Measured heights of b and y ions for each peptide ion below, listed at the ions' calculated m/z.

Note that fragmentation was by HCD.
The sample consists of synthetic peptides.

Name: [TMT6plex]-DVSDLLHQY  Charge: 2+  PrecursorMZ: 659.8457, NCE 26
    [310.140,12] (y2)
    [345.197,2] (b1)
    [444.266,1] (b2)
    [447.199,25] (y3)
    [505.279,52] (b7^2)
    [560.283,4] (y4)
    [569.309,100] (b8^2)
    [646.325,22] (b4)
    [673.367,8] (y5)
    [759.409,21] (b5)
    [872.493,63] (b6)
    [1009.552,20] (b7)

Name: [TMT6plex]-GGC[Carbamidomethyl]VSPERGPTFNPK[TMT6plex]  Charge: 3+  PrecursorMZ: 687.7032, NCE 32
    [237.168,7] (y2^2)
    [287.192,10] (b1)
    [294.189,1] (y3^2)
    [344.213,5] (b2)
    [376.276,15] (y1)
    [466.774,9] (y6^2)
    [473.328,100] (y2)
    [495.285,7] (y7^2)
    [504.244,16] (b3)
    [536.774,64] (b8^2)
    [565.285,17] (b9^2)
    [573.335,50] (y8^2)
    [587.371,26] (y3)
    [603.312,21] (b4)
    [613.811,2] (b10^2)
    [664.335,11] (b11^2)
    [686.383,14] (y10^2)
    [690.344,36] (b5)
    [729.899,18] (y11^2)
    [734.440,12] (y4)
    [737.869,7] (b12^2)
    [779.433,8] (y12^2)
    [787.397,1] (b6)
    [794.891,30] (b13^2)
    [887.959,7] (y14^2)
    [932.540,10] (y6)
    [989.562,18] (y7)
    [1072.541,1] (b8)

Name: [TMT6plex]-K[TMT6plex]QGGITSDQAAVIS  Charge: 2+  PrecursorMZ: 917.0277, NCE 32
    [219.134,2] (y2)
    [565.850,2] (b7^2)
    [623.364,40] (b8^2)
    [687.393,43] (b9^2)
    [715.487,1] (b2)
    [722.912,72] (b10^2)
    [758.430,100] (b11^2)
    [807.964,31] (b12^2)
    [864.506,5] (b13^2)
    [942.614,2] (b5)
    [1043.661,1] (b6)
    [1245.720,3] (b8)
    [1444.816,1] (b10)
    [1515.853,1] (b11)

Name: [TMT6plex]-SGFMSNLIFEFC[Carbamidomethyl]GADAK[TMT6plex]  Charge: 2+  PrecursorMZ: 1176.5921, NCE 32
    [317.202,11] (b1)
    [374.224,10] (b2)
    [376.276,29] (y1)
    [447.313,100] (y2)
    [521.292,27] (b3)
    [562.340,16] (y3)
    [633.377,6] (y4)
    [652.333,22] (b4)
    [690.398,20] (y5)
    [739.365,15] (b5)
    [850.429,20] (y6)
    [853.408,44] (b6)
    [966.492,52] (b7)
    [997.497,28] (y7)
    [1079.576,45] (b8)
    [1126.540,18] (y8)
    [1226.644,16] (b9)
    [1273.608,39] (y9)
    [1355.687,20] (b10)
    [1386.693,16] (y10)
    [1499.777,6] (y11)
    [1502.755,6] (b11)
    [1613.819,4] (y12)
    [1662.786,2] (b12)
    [1700.852,6] (y13)
    [1719.807,1] (b13)
    [1790.844,2] (b14)
    [1831.892,2] (y14)
    [1905.871,9] (b15)
    [1976.908,1] (b16)
    [1978.960,1] (y15)

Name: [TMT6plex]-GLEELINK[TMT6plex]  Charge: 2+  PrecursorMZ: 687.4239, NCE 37
    [287.192,36] (b1)
    [376.276,46] (y1)
    [400.276,32] (b2)
    [490.319,78] (y2)
    [529.318,52] (b3)
    [603.403,47] (y3)
    [658.361,100] (b4)
    [716.487,38] (y4)
    [771.445,92] (b5)
    [845.529,29] (y5)
    [884.529,56] (b6)
    [974.572,23] (y6)
    [998.572,23] (b7)
    [1087.656,9] (y7)

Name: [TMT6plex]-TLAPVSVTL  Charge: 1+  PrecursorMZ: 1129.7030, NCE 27
    [233.150,1] (y2)
    [331.218,8] (b1)
    [419.250,1] (y4)
    [444.302,23] (b2)
    [515.339,100] (b3)
    [612.392,4] (b4)
    [615.371,20] (y6)
    [686.408,5] (y7)
    [711.460,28] (b5)
    [798.492,22] (b6)
    [799.492,2] (y8)
    [897.561,37] (b7)
    [998.608,19] (b8)

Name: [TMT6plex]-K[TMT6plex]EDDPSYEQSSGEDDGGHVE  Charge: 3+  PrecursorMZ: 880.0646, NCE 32
    [148.060,4] (y1)
    [247.129,1] (y2)
    [358.739,3] (b2^2)
    [384.188,6] (y3)
    [416.252,21] (b3^2)
    [473.766,100] (b4^2)
    [498.231,7] (y5)
    [565.808,7] (b6^2)
    [587.428,2] (b1)
    [613.258,5] (y6)
    [647.340,8] (b7^2)
    [711.861,14] (b8^2)
    [728.285,2] (y7)
    [775.891,14] (b9^2)
    [819.407,7] (b10^2)
    [831.498,5] (b3)
    [862.923,3] (b11^2)
    [891.433,2] (b12^2)
    [914.349,4] (y9)
    [946.525,14] (b4)
    [955.955,5] (b13^2)
    [1001.381,3] (y10)
    [1013.468,8] (b14^2)
    [1070.982,6] (b15^2)
    [1088.413,5] (y11)
    [1099.492,7] (b16^2)
    [1128.003,17] (b17^2)
    [1422.715,2] (b8)
    [1692.662,2] (y16)